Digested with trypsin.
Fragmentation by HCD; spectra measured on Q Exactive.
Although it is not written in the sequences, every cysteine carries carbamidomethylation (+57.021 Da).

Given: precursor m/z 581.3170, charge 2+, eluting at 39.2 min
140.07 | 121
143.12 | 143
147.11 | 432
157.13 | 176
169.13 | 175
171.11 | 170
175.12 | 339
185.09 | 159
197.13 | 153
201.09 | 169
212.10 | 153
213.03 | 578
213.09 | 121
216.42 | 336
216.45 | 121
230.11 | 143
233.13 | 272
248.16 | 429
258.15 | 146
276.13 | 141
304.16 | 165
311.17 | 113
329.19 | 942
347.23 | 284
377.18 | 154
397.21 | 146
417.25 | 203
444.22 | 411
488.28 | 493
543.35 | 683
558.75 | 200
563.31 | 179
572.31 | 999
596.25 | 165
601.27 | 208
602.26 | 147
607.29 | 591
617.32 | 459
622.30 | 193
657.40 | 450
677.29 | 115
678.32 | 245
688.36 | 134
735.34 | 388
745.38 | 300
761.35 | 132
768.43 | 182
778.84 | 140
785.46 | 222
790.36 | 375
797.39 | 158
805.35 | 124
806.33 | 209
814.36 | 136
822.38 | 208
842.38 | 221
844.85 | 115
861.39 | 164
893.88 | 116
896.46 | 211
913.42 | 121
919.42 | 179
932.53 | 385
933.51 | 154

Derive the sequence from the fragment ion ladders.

Precursor record: m/z 581.3170 | charge 2+ | neutral mass 1160.619 Da.

Series: y; read from: C-terminus; start: water plus a proton (19.018):
y1 147.11: +128.09 = K
y2 248.16: +101.05 = T
y3 347.23: +99.07 = V
y5 543.35: +196.12 = a gap that may be P + V (this step gives no order)
y6 657.40: +114.05 = N
y7 785.46: +128.06 = Q
y8 932.53: +147.07 = F
End of the y ladder to MH+: 229.10 = a gap that may be Q + T (this step gives no order)

b ladder from the N-terminus, baseline proton = 1.007:
b2 230.11: +229.10 = a gap that may be Q + T (this step gives no order)
b3 377.18: +147.07 = F

From these steps alone: [gap 229.10]FQN[gap 196.12]VTK.

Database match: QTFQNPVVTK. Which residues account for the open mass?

229.10 = QT (calculated 229.106)
196.12 = PV (calculated 196.121)
The whole peptide comes to 1160.619 Da, against 1160.619 measured.

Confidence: firm
Peaks accounted for: 147.11 y1; 212.10 b2-H2O; 213.09 b2-NH3; 230.11 b2; 248.16 y2; 311.17 internal NPV; 347.23 y3; 377.18 b3; 543.35 y5; 572.31 parent-H2O(2+); 601.27 b5-H2O; 602.26 b5-NH3; 657.40 y6; 768.43 y7-NH3; 785.46 y7; 797.39 b7-H2O; 896.46 b8-H2O; 932.53 y8